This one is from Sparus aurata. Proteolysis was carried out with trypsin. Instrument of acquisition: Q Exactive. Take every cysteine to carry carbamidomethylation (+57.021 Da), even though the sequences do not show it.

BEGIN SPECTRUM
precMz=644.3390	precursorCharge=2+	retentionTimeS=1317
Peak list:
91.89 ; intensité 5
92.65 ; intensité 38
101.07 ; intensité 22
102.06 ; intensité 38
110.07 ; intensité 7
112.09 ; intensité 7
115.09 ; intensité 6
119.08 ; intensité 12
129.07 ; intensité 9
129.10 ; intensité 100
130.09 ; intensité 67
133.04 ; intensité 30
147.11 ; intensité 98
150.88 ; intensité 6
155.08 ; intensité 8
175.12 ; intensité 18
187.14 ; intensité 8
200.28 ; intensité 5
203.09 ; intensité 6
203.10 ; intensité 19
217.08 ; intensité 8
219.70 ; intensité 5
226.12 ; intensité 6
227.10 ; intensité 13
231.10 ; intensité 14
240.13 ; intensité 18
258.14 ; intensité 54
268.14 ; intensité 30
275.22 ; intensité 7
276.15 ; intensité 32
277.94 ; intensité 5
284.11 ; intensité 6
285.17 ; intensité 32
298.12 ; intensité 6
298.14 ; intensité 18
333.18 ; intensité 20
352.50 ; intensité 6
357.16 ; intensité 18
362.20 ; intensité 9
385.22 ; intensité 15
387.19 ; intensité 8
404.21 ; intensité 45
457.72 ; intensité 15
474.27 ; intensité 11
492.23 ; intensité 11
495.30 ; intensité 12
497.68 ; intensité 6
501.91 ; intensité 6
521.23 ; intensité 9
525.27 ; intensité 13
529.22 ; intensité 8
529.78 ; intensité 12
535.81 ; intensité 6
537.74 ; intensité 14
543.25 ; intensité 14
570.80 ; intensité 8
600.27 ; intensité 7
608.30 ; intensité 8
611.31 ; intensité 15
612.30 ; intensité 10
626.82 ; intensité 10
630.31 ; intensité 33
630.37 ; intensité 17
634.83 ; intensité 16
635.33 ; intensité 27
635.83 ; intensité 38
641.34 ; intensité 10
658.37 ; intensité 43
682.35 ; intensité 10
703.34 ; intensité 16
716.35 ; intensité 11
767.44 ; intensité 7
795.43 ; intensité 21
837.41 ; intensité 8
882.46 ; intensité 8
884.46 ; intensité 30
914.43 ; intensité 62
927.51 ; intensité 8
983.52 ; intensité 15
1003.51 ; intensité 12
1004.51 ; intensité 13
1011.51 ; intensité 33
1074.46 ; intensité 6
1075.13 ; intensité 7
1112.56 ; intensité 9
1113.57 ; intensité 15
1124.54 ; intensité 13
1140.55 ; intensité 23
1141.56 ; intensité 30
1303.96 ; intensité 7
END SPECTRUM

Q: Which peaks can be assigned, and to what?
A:
y1+: 147.11
y2+: 276.15
y3+: 333.18
y4+: 404.21
y6+: 630.31
y9+: 1003.51
b2+: 285.17
b4+: 495.30
b5+: 658.37
b7+: 884.46
b10+: 1141.56
y1-H2O+: 129.10
y1-NH3+: 130.09
y2-H2O+: 258.14
y4-NH3+: 387.19
y6-H2O+: 612.30
b2-NH3+: 268.14
b5-NH3+: 641.34
b10-NH3+: 1124.54
a1+: 101.07
a5+: 630.37
a10+: 1113.57
parent-H2O++: 635.33
parent-NH3++: 635.83
int AG: 129.07
int PE: 227.10
int PEA: 298.14
E immonium: 102.06
R-NH3 immonium: 112.09
y9+ isotope: 1004.51

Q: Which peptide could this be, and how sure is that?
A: {"QRPLYPEAGEK": 0.99}

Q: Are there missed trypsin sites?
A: The peptide contains none.

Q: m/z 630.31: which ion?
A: m/z 630.31 = y6+; the last 6 residues (PEAGEK), charge 1+.

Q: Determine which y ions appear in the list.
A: y1, y2, y3, y4, y6 and y9.